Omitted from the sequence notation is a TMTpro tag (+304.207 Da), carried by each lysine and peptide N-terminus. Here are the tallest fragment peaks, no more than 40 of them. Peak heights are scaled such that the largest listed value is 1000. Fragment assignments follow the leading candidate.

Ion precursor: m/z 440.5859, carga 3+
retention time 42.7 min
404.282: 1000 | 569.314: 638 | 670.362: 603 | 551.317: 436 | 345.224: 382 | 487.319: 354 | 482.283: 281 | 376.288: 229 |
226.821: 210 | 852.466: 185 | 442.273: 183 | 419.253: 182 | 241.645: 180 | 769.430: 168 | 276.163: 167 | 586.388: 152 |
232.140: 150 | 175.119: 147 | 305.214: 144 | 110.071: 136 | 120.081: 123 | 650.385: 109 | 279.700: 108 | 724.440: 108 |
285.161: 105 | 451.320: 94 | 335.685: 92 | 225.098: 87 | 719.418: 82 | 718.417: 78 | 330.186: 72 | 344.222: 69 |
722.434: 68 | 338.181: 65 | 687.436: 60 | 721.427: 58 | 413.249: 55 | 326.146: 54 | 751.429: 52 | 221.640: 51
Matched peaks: y1 +R 175.119; y2 +G 232.140; y3 +L 345.224; y4 +H 482.283; y4 2+ 241.645; y5 +S 569.314; y5 2+ 285.161; y6 +T 670.362; y6 2+ 335.685; y7 +V 769.430; b1 +V 404.282; b2 +M[+15.9949] 551.317; b3 +V 650.385; b4 +T 751.429; y8-CH4SO 852.466; b2-CH4SO 487.319; b3-CH4SO 586.388; b4-CH4SO 687.436; a1 376.288; precursor-CH4SO 3+ 419.253; int SH 225.098; int TSH 326.146; int SHL 338.181; imm H 110.071; tag ion 305.214
Call: VM[+15.9949]VTSHLGR
Reliability: confident
Mods: oxidation on M2; Elemental formula: C50[13C]7H99N15[15N]2O16S; Monoisotopic mass: 1318.7352 Da; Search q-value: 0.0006; Neutral mass: 1318.736 Da

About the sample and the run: Digestion was done with trypsin. The measurements were made on Orbitrap Fusion Lumos.